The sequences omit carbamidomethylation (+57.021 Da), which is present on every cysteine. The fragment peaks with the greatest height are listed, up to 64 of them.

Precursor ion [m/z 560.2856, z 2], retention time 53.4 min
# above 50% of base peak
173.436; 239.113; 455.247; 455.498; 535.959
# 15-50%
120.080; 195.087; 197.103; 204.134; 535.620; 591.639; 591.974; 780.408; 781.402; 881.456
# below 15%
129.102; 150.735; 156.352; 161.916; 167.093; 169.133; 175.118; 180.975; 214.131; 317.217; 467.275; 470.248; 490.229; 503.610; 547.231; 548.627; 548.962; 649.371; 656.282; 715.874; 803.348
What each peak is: y2 +GK (204.134), y3 +L (317.217), y7 (649.371), y8 +M (780.408), y9 +T (881.456), b2 +TH (239.113), b7 (656.282), b8 +F (803.348), y1-18 (129.102), imm. F (120.080)
Interpretation: THTMGGAFLGK (confidence 0.99)
Mods: none | Molecular formula: C49H78N14O14S | Precursor error: +2.1 ppm | Protein: Kinesin-like protein KIF2B (Kif2b, Q8C0N1) | Location: 310-320 | Species: Mus musculus | Observed mass: 1118.557 Da | Order not shown by the fragments: T1-H2, G5-A7, G10-K11

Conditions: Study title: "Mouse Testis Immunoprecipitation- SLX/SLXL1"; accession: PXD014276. Biological source: Mus musculus. The sample: material: testis lysate; treatment: SLX/SLXL1 antibody immunoprecipitation. Enzyme: trypsin. Fragmentation type: HCD.